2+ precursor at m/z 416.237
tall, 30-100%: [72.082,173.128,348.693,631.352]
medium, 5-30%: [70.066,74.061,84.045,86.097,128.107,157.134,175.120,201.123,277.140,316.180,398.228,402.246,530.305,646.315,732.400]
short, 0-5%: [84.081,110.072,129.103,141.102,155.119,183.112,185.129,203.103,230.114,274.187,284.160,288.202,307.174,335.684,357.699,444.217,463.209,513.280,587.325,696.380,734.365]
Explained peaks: imm. V 72.082, imm. T 74.061, imm. Q-NH3 84.045, imm. L/I 86.097, a2 173.128, y1 175.120, b2-H2O 183.112, b2 201.123, internal-TT 203.103, internal-TQ 230.114, b3-H2O 284.160, y2 288.202, y5-H2O 2+ 307.174, y5 2+ 316.180, y6-H2O 2+ 357.699, y3 402.246, y4-NH3 513.280, y4 530.305, y5 631.352, y6 732.400
Best hit: VTTQNLR (very strong)
Mods: none
Molecular formula: C34H62N12O12
Monoisotopic mass: 830.4610 Da
Explained intensity: 72%
Observed mass: 830.459 Da

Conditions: The sample under study is from Methylocystis hydrogenophila. Sample conditions: strain: SC2; material: cells. Digest: trypsin. The instrument was Q Exactive.